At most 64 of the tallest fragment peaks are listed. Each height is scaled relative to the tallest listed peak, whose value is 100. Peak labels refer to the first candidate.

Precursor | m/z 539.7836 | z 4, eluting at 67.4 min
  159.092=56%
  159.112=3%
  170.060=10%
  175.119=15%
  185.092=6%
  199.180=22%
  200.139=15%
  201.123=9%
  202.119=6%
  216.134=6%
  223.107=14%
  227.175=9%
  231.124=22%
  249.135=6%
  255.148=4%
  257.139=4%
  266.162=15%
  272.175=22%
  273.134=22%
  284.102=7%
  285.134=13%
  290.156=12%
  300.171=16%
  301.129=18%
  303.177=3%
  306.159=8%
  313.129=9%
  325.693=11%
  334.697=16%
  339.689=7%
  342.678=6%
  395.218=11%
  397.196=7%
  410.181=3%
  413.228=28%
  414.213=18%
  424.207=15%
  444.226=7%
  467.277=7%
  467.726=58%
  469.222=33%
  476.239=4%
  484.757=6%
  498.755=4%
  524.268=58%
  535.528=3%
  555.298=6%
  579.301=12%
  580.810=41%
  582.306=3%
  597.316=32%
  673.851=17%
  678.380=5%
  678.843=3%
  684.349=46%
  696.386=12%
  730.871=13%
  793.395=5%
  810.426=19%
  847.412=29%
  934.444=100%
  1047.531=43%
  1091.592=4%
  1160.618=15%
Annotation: y1 +R (175.119), y2 +M (306.159), y3 +Y (469.222), y5 +SK (684.349), y5^2 (342.678), y6 +Y (847.412), y6^2 (424.207), y7 +S (934.444), y7^2 (467.726), y8 +I (1047.531), y8^2 (524.268), y9 +L (1160.618), y9^2 (580.810), y10^2 +W (673.851), y11^2 +N (730.871), b2 +KH (266.162), b3 +F (413.228), b5 +PS (597.316), b6 +V (696.386), b7 +N (810.426), b8^2 +W (498.755), b9^2 +L (555.298), b2-NH3 (249.135), b3-H2O (395.218), b5-H2O (579.301), b5-H2O^2 (290.156), b6-H2O^2 (339.689), b7-NH3 (793.395), precursor-NH3^4 (535.528), PS internal (185.092), LI-CO internal (199.180), IS internal (201.123), SK internal (216.134), LI internal (227.175), HF-CO internal (257.139), WL-CO internal (272.175), NW-CO internal (273.134), HF internal (285.134), WL internal (300.171), NW internal (301.129), NWL internal (414.213), imm W (159.092)
Top candidate: KHFPSVNWLISYSKYMR (99%)
Modifications: none
Elemental formula: C102H150N26O24S
Theoretical neutral mass: 2155.1037 Da
Explained intensity: 84%
Backbone bonds with an ion: 13 of 16
Species: Mus musculus
Precursor neutral mass: 2155.105 Da

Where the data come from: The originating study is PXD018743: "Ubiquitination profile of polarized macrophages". Sample: Mus musculus. Conditions of this sample: material: macrophages; treatment: lipopolysaccharide; extract: K-ε-GG ubiquitin remnant peptide enrichment. The protease here was trypsin. These are HCD spectra acquired on Q Exactive.